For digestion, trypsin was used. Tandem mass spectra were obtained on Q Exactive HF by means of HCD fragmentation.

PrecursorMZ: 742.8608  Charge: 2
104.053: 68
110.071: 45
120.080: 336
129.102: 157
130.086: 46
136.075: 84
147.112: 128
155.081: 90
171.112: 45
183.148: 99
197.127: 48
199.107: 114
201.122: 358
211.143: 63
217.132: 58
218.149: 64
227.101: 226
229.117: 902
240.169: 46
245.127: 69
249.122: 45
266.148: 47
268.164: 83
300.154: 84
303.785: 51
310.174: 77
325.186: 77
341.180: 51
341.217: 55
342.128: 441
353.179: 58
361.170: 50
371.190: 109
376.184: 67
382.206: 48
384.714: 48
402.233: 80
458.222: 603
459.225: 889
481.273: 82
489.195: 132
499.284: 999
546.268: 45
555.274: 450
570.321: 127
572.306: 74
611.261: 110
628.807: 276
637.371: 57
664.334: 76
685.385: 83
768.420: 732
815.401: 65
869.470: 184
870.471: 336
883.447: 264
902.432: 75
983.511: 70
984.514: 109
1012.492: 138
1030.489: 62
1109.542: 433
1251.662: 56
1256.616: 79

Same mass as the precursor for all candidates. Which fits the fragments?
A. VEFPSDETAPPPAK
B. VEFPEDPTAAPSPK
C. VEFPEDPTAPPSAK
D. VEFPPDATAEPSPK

Chosen: C (VEFPEDPTAPPSAK). b and y ions matched to peaks: 9 for A, 13 for B, 15 for C and 9 for D.

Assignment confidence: secure, 99%
Ion assignments:
499.284: y5
229.117: b2
768.420: y8
555.274: y11++
342.128: internal PED
1109.542: y11
201.122: a2
120.080: F immonium
628.807: y12++
883.447: y9
227.101: internal PE
129.102: y1-H2O
1012.492: y10
489.195: internal FPED
147.112: y1
570.321: y6
199.107: internal PT
611.261: internal PEDPTA
481.273: y5-H2O
402.233: y4
1256.616: y12
245.127: internal FP
376.184: b3
218.149: y2
353.179: internal APPS
217.132: internal FP-CO
384.714: y8++
266.148: internal APP
130.086: y1-NH3
171.112: internal PT-CO
546.268: y11-H2O++